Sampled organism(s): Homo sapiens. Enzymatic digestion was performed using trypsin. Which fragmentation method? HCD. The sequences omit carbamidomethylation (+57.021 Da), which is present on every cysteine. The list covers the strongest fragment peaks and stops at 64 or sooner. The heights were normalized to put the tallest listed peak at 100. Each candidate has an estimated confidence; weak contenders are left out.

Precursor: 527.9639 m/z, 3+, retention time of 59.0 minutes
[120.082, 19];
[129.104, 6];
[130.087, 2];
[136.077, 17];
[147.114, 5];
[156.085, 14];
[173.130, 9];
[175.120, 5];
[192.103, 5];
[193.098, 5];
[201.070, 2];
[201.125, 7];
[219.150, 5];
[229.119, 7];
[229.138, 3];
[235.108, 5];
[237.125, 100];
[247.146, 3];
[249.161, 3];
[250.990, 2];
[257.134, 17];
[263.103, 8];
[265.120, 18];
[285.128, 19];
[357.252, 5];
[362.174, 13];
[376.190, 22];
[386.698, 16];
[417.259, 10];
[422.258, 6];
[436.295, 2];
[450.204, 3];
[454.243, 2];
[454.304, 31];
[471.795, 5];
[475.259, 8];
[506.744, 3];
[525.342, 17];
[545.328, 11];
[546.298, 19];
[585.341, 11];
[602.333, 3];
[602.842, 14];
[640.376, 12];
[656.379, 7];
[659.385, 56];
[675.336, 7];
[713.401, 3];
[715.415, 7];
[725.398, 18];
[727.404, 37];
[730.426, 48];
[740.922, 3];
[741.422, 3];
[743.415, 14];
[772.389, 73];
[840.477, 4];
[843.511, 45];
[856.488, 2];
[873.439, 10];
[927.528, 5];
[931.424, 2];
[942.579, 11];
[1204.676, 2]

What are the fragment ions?
y1 = 147.114, y3 = 417.259, y4 = 546.298, y5 = 659.385, y6 = 730.426, y7 = 843.511, y7++ = 422.258, y8 = 942.579, y8++ = 471.795, y9++ = 545.328, y10 = 1204.676, y10++ = 602.842, y12++ = 740.922, b2 = 265.120, y1-H2O = 129.104, y1-NH3 = 130.087, y6-NH3 = 713.401, a2 = 237.125, internal LD-CO = 201.125, internal FV-CO = 219.150, internal LD = 229.119, internal DF-CO = 235.108, internal FV = 247.146, internal DF = 263.103, internal DFV = 362.174, internal LDF = 376.190, internal LDFV = 475.259, F immonium = 120.082, Y immonium = 136.077, y12++ isotope = 741.422

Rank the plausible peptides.
TYLDFVLALENRK [99%]

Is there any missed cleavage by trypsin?
The missed-cleavage count is 1, with no cut after R12.

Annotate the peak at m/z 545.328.
You are looking at y9++ at m/z 545.328, which corresponds to the last 9 residues (FVLALENRK), charge 2+.

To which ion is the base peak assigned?
m/z 237.125 represents a2, namely the first 2 residues (TY), charge 1+, minus CO.